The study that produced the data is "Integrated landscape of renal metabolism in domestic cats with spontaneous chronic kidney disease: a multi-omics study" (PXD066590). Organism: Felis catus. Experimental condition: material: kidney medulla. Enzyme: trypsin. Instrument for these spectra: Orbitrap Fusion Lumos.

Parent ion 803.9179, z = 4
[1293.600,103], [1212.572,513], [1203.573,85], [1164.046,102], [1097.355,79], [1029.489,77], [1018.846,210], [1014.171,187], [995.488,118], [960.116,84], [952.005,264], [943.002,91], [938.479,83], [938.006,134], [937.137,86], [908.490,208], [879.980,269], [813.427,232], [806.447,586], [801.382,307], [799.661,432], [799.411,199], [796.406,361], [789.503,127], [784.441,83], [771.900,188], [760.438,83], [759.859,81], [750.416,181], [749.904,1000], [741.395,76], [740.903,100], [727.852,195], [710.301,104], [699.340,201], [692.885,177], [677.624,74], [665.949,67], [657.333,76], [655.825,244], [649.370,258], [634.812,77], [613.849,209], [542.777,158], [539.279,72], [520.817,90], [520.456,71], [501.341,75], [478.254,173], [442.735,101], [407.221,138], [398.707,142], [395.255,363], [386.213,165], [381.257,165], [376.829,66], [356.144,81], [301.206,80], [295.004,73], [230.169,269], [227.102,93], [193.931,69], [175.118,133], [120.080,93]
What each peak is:
175.118 → y1
386.213 → y3
813.427 → y7
407.221 → y7^2
442.735 → y8^2
478.254 → y9^2
542.777 → y10^2
655.825 → y12^2
699.340 → y13^2
727.852 → y14^2
801.382 → y15^2
1164.046 → y23^2
1212.572 → y24^2
301.206 → b1
789.503 → b3
395.255 → b3^2
520.817 → b6^2
613.849 → b8^2
649.370 → b9^2
692.885 → b10^2
749.904 → b11^2
806.447 → b12^2
879.980 → b13^2
908.490 → b14^2
952.005 → b15^2
796.406 → y7-NH3
398.707 → y7-NH3^2
938.479 → y9-NH3
1293.600 → y12-NH3
1203.573 → y24-H2O^2
740.903 → b11-H2O^2
741.395 → b11-NH3^2
943.002 → b15-H2O^2
799.411 → precursor-H2O^4
799.661 → precursor-NH3^4
227.102 → int. PE
356.144 → int. PEE
120.080 → Imm-F
230.169 → intact tag
ID: [TMT6plex]-AMK[TMT6plex]PPGGEASNLFGSPEEAAPSSRPNR 99%
Chemical formula: C132[13C]8H224N38[15N]2O44S
Precursor mass error: -0.8 ppm
Share of listed intensity explained: 77%
Backbone bonds with an ion: 18 of 26
Organism: Felis catus